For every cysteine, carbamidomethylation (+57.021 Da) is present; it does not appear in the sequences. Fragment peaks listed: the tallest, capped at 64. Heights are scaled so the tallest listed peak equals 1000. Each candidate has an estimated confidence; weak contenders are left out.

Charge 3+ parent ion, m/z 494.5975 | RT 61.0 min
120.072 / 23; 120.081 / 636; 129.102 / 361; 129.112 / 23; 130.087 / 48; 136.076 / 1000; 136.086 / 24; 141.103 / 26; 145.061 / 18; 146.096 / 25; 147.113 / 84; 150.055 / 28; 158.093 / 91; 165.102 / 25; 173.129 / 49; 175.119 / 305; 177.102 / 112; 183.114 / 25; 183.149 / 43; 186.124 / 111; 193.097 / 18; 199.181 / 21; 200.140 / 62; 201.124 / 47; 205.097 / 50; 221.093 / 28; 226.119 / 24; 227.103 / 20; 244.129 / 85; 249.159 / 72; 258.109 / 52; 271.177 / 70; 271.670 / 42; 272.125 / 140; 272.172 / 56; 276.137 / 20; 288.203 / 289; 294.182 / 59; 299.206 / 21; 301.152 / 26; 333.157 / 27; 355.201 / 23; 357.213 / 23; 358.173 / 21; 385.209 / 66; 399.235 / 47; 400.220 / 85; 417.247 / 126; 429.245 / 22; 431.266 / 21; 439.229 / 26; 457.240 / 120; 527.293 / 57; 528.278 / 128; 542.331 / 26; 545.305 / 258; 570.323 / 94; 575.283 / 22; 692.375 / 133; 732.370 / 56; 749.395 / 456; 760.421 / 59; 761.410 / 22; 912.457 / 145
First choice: GKN[Deamidated]GVIYGFQELR
Match probability: 98%
Chemical formula: C67H104N18O20 | Precursor error: +2.2 ppm | Bonds covered: 11 of 12 | From protein: Alcohol dehydrogenase, iron-containing (TDE_1915, Q73LF0) | Measured neutral mass: 1480.771 Da
Identified fragments: immonium F = 120.08, immonium Y = 136.08, y1-NH3 = 158.09, y1 = 175.12, internal-GF-CO = 177.10, b2 = 186.12, internal-YG-CO = 193.10, internal-GF = 205.10, internal-YG = 221.09, internal-KN[Deamidated] = 244.13, internal-QE = 258.11, y2-NH3 = 271.18, internal-N[Deamidated]GV = 272.13, internal-FQ = 276.14, y2 = 288.20, b3 = 301.15, internal-GFQ = 333.16, b4 = 358.17, internal-N[Deamidated]GVI = 385.21, y3-H2O = 399.24, y3-NH3 = 400.22, y3 = 417.25, a5 = 429.25, b5-H2O = 439.23, b5 = 457.24, y4-H2O = 527.29, y4-NH3 = 528.28, a6 = 542.33, y4 = 545.31, b6 = 570.32, y5 = 692.38, y6-NH3 = 732.37, y6 = 749.40, y7 = 912.46

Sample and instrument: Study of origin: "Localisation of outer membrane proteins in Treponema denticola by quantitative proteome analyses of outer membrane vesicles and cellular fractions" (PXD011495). The sample originates from Treponema denticola ATCC 35405. Experimental condition: strain: ATCC 35405. Peptides were generated by digestion with trypsin. Note that the data were acquired on Q Exactive with HCD fragmentation.